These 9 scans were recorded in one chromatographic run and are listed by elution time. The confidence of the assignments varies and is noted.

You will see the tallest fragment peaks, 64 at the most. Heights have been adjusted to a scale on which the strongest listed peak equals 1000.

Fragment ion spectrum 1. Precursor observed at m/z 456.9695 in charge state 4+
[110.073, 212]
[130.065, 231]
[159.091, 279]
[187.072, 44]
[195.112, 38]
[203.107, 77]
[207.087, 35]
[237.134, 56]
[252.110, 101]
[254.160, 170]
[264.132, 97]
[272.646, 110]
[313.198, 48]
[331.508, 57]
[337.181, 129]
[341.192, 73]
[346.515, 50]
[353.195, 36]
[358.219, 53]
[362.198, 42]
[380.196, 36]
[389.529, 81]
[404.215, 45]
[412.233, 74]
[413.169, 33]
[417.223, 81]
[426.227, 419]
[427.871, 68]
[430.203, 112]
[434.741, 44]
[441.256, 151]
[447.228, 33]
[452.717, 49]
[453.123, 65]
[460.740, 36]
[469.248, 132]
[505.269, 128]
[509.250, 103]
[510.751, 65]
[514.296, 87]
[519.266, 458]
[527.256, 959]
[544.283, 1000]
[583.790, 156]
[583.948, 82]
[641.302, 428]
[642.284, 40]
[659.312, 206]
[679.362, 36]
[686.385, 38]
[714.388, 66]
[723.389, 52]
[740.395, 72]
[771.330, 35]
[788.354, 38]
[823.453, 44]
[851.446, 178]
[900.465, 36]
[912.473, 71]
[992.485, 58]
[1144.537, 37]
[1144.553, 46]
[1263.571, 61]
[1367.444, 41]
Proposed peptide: HNTRITQWEDPRSQG
Estimated confidence: 99%
Molecular formula: C76H117N27O26
Protein's organism: Homo sapiens
Peak identities: 544.28 [y(5)]; 527.26 [y(5)-NH3]; 519.27 [b(8)^2]; 641.30 [b(10)^2]; 426.23 [b(7)^2]; 159.09 [imm(W)]; 110.07 [imm(H)]; 659.31 [y(6)]; 851.45 [b(7)]; 254.16 [PR internal]; 583.79 [b(9)^2]; 469.25 [PRSQ internal]; 430.20 [y(4)-NH3]; 272.65 [y(5)^2]; 509.25 [b(4)]; 252.11 [b(2)]; 264.13 [y(5)-NH3^2]; 583.95 [b(14)^3]; 389.53 [b(9)^3]; 417.22 [b(7)-H2O^2]; 341.19 [PRS internal]; 427.87 [b(10)^3]; 510.75 [b(8)-NH3^2]; 1263.57 [b(10)-H2O]; 723.39 [b(6)]; 346.52 [b(8)^3]; 452.72 [p-NH3^4]; 187.07 [y(2)-NH3]; 823.45 [a(7)]; 362.20 [b(6)^2]; 642.28 [y(6)-NH3]; 788.35 [y(7)]; 353.20 [b(6)-H2O^2]; 771.33 [y(7)-NH3]; 447.23 [y(4)]

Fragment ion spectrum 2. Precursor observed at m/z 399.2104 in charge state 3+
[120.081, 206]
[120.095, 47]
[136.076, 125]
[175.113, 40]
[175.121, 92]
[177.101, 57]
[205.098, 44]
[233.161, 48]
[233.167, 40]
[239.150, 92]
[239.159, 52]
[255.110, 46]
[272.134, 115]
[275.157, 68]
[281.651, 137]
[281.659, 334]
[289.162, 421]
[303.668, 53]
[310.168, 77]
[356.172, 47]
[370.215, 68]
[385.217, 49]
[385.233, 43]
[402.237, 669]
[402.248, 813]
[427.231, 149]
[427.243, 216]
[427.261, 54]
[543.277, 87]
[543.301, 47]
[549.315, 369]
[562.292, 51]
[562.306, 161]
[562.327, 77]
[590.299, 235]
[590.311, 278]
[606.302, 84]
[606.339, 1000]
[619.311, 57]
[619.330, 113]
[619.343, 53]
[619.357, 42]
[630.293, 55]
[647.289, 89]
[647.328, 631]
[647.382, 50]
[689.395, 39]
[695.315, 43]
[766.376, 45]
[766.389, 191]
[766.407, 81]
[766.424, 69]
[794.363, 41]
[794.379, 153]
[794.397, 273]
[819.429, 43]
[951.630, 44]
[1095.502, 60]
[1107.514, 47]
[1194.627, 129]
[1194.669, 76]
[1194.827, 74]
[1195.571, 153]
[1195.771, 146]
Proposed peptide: VRNGYGFINR
Estimated confidence: 95%
Molecular formula: C53H82N18O14
Peak identities: 606.34 [y(5)]; 402.25 [y(3)]; 647.33 [b(6)]; 289.16 [y(2)]; 549.32 [y(4)]; 794.40 [b(7)]; 590.30 [b(5)]; 427.24 [b(4)]; 120.08 [b(2)-NH3^2]; 562.31 [a(5)]; 136.08 [imm(Y)]; 272.13 [y(2)-NH3]; 619.33 [a(6)]; 175.12 [y(1)]; 239.15 [b(2)-NH3]; 766.41 [a(7)]; 370.22 [b(3)]; 275.16 [y(4)^2]; 177.10 [b(3)-NH3^2]; 630.29 [b(6)-NH3]; 303.67 [y(5)^2]; 205.10 [GF internal]

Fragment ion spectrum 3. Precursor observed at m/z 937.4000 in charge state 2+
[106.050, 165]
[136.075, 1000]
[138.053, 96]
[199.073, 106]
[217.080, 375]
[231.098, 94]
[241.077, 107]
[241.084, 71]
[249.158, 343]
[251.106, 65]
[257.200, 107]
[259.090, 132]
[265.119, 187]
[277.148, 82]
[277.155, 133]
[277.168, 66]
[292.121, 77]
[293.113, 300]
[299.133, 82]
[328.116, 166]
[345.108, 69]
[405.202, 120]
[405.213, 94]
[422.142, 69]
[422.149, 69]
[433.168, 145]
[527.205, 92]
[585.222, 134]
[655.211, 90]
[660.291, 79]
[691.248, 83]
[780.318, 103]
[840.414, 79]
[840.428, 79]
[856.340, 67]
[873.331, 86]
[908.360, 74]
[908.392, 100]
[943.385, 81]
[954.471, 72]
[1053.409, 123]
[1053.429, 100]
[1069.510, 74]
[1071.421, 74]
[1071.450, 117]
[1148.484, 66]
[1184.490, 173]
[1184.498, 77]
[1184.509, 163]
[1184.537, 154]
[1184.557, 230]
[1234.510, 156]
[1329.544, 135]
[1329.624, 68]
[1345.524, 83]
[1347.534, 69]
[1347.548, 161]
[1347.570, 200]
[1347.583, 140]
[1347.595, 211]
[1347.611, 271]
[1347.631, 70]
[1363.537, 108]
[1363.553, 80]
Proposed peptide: LYQSKGYNDDYYEES
Estimated confidence: 99%
Molecular formula: C83H112N18O32
Protein's organism: Homo sapiens
Peak identities: 136.08 [imm(Y)]; 217.08 [y(2)-H2O]; 249.16 [a(2)]; 106.05 [y(1)]; 1184.51 [b(10)]; 1347.58 [b(11)]; 585.22 [YYEE internal]; 277.16 [b(2)]; 405.21 [b(3)]; 527.21 [y(4)]; 840.43 [b(7)]; 1069.51 [b(9)]; 954.47 [b(8)]; 345.11 [NDD internal]

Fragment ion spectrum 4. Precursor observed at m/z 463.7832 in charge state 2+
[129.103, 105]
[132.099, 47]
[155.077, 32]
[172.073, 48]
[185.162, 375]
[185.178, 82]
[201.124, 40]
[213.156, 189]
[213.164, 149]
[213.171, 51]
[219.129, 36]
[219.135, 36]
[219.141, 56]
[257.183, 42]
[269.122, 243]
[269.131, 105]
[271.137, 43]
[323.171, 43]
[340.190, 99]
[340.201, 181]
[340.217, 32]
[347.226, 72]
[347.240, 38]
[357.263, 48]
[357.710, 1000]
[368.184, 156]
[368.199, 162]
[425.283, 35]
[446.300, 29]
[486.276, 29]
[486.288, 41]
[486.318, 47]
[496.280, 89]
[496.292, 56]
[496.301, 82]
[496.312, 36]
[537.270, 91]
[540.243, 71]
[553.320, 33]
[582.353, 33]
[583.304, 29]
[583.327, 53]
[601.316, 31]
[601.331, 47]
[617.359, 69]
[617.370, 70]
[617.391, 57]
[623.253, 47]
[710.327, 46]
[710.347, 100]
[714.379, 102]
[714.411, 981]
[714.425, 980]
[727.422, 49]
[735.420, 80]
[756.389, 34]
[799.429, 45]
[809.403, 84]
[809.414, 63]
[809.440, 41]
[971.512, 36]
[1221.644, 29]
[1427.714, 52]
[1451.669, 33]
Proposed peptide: IVPGNVKSL
Estimated confidence: 95%
Molecular formula: C42H75N11O12
Protein's organism: Homo sapiens
Peak identities: 357.71 [y(7)^2]; 714.41 [y(7)]; 185.16 [a(2)]; 269.12 [PGN internal]; 213.16 [b(2)]; 496.28 [PGNVK internal]; 347.23 [y(3)]; 617.36 [y(6)]; 132.10 [y(1)]; 271.14 [GNV internal]; 201.12 [y(2)-H2O]; 219.14 [y(2)]; 446.30 [y(4)]

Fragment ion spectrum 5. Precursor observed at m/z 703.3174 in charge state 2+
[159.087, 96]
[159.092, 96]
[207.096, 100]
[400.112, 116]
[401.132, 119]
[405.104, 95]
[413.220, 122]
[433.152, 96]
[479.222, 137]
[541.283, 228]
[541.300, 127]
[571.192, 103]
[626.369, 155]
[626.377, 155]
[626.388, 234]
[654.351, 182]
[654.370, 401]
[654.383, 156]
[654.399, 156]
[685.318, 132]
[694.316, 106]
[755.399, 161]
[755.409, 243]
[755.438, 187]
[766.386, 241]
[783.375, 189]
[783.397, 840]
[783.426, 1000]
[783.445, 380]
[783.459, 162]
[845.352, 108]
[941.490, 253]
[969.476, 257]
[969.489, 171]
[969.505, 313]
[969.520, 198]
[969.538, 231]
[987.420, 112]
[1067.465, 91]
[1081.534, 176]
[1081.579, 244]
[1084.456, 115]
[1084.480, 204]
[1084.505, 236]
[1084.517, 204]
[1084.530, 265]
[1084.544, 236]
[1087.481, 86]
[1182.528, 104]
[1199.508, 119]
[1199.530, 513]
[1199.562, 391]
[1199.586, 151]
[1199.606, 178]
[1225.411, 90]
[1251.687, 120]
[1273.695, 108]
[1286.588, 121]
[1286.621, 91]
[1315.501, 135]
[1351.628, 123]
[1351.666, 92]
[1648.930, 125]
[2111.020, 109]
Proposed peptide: RQQQLEWDDST
Estimated confidence: 98%
Molecular formula: C58H88N18O23
Protein's organism: Homo sapiens
Peak identities: 783.40 [b(6)]; 1199.53 [b(9)]; 654.37 [b(5)]; 941.49 [a(7)]; 755.41 [a(6)]; 766.39 [b(6)-NH3]; 541.28 [b(4)]; 1084.52 [b(8)]; 969.49 [b(7)]; 626.37 [a(5)]; 413.22 [b(3)]; 1286.59 [b(10)]; 694.32 [p-H2O^2]; 1182.53 [b(9)-NH3]; 207.10 [y(2)]; 159.09 [imm(W)]; 1067.47 [b(8)-NH3]

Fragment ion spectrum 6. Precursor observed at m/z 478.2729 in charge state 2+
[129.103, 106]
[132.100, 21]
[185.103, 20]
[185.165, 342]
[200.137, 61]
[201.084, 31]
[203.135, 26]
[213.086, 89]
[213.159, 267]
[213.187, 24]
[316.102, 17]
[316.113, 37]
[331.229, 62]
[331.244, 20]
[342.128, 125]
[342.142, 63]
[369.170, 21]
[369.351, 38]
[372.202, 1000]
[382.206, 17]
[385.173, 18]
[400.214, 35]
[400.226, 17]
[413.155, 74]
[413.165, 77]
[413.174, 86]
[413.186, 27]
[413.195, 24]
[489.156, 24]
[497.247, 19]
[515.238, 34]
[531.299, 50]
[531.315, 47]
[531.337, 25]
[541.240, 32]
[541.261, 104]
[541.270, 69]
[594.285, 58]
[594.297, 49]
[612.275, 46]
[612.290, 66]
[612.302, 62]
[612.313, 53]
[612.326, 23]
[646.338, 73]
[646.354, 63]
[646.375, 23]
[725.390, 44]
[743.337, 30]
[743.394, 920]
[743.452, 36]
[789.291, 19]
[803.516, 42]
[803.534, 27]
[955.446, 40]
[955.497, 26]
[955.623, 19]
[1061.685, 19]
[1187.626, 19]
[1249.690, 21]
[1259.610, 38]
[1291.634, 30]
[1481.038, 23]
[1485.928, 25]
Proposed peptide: VIPDEAKAL
Estimated confidence: 95%
Molecular formula: C43H74N10O14
Protein's organism: Homo sapiens
Peak identities: 372.20 [y(7)^2]; 743.39 [y(7)]; 185.17 [a(2)]; 213.16 [b(2)]; 342.13 [PDE internal]; 541.26 [PDEAK internal]; 213.09 [PD internal]; 413.17 [PDEA internal]; 646.34 [y(6)]; 331.23 [y(3)]; 612.30 [PDEAKA internal]; 200.14 [AK internal]; 531.32 [y(5)]; 725.39 [y(7)-H2O]; 316.11 [DEA internal]; 400.21 [EAKA internal]; 201.08 [EA internal]; 203.14 [y(2)]; 132.10 [y(1)]

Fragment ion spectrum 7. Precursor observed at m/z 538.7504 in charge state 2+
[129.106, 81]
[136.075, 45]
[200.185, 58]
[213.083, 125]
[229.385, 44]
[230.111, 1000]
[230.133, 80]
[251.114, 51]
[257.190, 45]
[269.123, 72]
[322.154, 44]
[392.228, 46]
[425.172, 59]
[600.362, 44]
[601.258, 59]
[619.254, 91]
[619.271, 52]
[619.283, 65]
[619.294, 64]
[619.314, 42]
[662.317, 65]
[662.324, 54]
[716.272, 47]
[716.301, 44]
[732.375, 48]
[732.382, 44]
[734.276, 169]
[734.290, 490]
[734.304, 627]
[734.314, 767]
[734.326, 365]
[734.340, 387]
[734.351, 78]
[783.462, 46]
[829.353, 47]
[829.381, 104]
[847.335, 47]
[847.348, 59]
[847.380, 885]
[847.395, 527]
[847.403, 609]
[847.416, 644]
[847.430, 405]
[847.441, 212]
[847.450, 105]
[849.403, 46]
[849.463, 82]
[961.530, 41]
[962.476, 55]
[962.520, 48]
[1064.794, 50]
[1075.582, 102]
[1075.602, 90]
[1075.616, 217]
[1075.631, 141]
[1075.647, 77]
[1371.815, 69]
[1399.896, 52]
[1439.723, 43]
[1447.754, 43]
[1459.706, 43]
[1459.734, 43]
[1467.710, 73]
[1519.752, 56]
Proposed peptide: no peptide assigned

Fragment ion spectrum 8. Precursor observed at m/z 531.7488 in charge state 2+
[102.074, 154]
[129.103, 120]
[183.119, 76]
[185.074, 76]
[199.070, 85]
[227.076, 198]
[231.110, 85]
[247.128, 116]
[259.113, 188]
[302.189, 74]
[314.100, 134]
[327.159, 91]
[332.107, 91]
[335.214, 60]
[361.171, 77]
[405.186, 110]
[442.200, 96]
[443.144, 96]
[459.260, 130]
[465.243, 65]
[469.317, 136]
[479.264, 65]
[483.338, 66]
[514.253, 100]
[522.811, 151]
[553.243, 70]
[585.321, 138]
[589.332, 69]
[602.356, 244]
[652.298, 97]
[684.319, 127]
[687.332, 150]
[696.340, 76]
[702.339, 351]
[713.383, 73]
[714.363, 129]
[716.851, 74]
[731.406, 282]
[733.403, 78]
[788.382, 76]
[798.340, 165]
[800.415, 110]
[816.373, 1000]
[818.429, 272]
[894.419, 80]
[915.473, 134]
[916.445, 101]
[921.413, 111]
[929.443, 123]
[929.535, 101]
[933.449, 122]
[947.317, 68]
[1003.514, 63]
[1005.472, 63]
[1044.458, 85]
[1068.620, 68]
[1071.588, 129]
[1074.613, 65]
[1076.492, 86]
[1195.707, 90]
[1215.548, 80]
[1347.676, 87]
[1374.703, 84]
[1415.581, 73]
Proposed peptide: [Acetyl]-SDSEKLNLD
Estimated confidence: 98%
Molecular formula: C43H71N11O20
Protein's organism: Homo sapiens
Peak identities: 816.37 [b(7)]; 702.34 [b(6)]; 731.41 [y(6)]; 818.43 [y(7)]; 602.36 [y(5)]; 798.34 [b(7)-H2O]; 585.32 [y(5)-NH3]; 469.32 [KLNL internal]; 314.10 [b(3)-H2O]; 714.36 [y(6)-NH3]; 684.32 [b(6)-H2O]; 929.44 [b(8)]; 933.45 [y(8)]; 247.13 [y(2)]; 800.42 [y(7)-H2O]; 916.45 [y(8)-NH3]; 443.14 [b(4)-H2O]; 332.11 [b(3)]; 361.17 [y(3)]; 788.38 [a(7)]; 713.38 [y(6)-H2O]; 465.24 [b(8)^2]

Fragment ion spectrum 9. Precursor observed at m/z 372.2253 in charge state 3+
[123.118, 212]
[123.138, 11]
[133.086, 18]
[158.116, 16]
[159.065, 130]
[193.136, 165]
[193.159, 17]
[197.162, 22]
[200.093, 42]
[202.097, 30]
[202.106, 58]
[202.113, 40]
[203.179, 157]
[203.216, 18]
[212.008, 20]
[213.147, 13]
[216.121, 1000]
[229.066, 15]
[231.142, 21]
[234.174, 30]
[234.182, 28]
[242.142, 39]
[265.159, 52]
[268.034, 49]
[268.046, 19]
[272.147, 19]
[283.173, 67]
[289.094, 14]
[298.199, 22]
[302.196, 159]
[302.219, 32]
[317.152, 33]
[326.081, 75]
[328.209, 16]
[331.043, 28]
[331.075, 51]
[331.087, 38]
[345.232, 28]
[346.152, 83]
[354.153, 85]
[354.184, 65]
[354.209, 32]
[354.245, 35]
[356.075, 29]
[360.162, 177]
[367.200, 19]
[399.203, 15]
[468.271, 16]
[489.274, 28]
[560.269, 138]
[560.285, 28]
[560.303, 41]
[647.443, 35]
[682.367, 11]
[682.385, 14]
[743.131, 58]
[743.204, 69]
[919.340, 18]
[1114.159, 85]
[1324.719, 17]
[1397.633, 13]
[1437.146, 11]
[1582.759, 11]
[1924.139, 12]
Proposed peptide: no peptide assigned

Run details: Taxon: Homo sapiens. Conditions of this sample: run type: fraction series; strain: IHW09004; material: HLA-homozygous B lymphoblastoid cells; medium: RPMI with 15% fetal bovine serum and sodium pyruvate; extract: HLA-DQ-bound peptides (SPVL3 antibody affinity eluate); fraction: RP-HPLC fraction 18. Sample preparation did not include digestion with a protease. The instrument in this experiment was TripleTOF 5600.